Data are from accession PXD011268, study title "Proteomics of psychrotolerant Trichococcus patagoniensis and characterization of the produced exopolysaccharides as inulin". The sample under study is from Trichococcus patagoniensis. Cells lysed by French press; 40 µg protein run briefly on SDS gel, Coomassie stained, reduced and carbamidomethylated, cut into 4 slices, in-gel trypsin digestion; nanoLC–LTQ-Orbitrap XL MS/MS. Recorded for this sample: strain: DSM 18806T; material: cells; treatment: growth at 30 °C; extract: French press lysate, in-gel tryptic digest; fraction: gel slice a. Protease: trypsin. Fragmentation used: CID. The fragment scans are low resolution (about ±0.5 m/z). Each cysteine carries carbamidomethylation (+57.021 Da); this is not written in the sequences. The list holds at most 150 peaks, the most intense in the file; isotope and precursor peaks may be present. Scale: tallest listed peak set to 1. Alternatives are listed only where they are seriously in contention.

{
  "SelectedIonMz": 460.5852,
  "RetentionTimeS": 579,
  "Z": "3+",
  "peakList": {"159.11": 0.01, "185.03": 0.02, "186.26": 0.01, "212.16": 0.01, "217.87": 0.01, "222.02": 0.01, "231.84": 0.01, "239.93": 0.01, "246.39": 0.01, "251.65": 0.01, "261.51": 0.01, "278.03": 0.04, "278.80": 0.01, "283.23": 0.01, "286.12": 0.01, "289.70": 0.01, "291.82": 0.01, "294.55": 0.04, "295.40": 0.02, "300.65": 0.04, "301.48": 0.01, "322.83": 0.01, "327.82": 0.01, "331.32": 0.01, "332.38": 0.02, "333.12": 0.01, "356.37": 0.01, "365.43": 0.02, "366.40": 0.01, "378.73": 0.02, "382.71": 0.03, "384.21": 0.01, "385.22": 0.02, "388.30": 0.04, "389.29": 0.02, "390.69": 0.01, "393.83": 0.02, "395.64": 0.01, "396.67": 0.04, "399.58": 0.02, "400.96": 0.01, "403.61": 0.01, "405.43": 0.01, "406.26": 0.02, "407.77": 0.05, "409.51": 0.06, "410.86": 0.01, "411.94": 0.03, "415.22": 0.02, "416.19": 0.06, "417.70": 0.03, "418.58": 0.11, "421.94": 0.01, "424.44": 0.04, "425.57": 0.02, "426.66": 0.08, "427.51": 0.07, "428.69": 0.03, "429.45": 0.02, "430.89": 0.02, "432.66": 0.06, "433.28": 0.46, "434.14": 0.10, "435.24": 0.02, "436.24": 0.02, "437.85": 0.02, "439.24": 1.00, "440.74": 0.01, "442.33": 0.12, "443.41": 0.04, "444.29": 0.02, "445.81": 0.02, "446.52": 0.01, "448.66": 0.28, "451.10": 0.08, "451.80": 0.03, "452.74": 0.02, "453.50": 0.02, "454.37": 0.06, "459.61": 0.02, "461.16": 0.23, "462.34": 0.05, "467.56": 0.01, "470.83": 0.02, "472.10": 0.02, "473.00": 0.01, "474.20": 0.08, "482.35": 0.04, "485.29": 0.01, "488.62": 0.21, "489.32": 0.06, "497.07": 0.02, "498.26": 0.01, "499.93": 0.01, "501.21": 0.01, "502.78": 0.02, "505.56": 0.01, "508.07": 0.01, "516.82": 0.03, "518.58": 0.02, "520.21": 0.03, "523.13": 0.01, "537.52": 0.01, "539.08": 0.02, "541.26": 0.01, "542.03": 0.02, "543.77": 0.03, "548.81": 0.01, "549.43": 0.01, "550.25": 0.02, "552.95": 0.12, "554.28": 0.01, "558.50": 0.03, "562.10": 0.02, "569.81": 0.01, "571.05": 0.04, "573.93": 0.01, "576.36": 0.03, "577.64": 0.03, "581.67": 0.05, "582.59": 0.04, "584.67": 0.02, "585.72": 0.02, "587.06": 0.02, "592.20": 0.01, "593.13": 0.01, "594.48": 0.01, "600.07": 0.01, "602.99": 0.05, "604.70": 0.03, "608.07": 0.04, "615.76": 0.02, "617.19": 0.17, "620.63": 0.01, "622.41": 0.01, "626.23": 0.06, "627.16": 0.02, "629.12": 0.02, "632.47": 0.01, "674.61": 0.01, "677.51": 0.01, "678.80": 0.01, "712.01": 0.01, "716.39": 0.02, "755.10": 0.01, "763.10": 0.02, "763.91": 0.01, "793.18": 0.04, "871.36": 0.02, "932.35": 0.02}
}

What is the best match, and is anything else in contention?
M(ox)QKLM(ox)EIQKAK
Confidence in the match: 98%

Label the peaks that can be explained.
- y4, 474.20
- y8++, 488.62
- y9++, 552.95
- y10++ or b10++, 617.19
- y6, 716.39

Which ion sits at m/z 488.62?
m/z 488.62, ion y8++, the last 8 residues (LMEIQKAK), charge 2+.